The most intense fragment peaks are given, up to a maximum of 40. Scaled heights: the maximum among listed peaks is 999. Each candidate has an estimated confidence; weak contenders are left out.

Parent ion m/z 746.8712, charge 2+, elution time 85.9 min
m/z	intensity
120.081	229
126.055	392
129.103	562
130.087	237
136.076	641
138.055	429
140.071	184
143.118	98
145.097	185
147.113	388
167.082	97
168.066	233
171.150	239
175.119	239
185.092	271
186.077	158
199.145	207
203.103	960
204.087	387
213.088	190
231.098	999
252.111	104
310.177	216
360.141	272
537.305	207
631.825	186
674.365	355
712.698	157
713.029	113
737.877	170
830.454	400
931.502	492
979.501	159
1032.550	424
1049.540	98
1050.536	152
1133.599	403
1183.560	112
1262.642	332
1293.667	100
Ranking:
1) TEETTTGVHNLYK (prob. 0.99)
Molecular formula: C64H101N17O24
Calculated mass: 1491.7205 Da
Precursor mass error: +4.9 ppm
Bond coverage: 9 of 12
Protein's organism: Bombyx mori
Specificity: one end was not made by the enzyme
Order not fixed by the main ion series: T1-E2, G7-V8, N10-L11
Labelled peaks:
| m/z | ion |
|---|---|
| 147.113 | y1 +K |
| 310.177 | y2 +Y |
| 537.305 | y4 +NL |
| 674.365 | y5 +H |
| 830.454 | y7 +GV |
| 931.502 | y8 +T |
| 1032.550 | y9 +T |
| 1133.599 | y10 +T |
| 1262.642 | y11 +E |
| 631.825 | y11^2 |
| 231.098 | b2 +TE |
| 360.141 | b3 +E |
| 1183.560 | b11 |
| 129.103 | y1-H2O |
| 130.087 | y1-NH3 |
| 213.088 | b2-H2O |
| 203.103 | a2 |
| 252.111 | internal-HN |
| 136.076 | imm Y |

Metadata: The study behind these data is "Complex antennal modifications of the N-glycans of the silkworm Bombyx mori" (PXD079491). The sample analysed here came from Bombyx mori. Sample details: extract: HILIC glycopeptide enrichment, trypsin in-solution digest. The proteins underwent trypsin digestion. The instrument in this experiment was Q Exactive HF; ions were fragmented by HCD.